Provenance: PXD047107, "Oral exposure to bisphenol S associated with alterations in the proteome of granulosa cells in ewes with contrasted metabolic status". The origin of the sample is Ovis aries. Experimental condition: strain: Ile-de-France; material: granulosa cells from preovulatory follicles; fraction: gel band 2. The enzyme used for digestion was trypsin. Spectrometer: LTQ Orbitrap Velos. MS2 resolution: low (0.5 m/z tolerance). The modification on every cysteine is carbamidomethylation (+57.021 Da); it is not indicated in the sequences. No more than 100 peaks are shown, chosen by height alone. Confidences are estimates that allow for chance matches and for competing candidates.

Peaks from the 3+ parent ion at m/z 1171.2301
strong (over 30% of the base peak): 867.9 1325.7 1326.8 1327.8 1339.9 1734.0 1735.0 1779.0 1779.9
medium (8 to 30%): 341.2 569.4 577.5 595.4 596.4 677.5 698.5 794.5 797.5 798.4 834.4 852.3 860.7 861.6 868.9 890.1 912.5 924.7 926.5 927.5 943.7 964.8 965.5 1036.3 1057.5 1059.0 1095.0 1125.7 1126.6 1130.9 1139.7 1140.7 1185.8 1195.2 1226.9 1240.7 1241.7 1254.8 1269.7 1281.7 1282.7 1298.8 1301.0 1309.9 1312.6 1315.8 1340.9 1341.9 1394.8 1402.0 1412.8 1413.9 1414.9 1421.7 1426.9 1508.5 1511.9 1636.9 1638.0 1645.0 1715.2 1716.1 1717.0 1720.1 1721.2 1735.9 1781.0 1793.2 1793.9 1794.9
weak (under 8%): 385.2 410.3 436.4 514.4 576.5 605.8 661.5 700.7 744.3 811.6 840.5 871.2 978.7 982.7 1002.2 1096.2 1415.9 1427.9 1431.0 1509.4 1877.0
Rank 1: no confident match
Precursor neutral mass: 3510.668 Da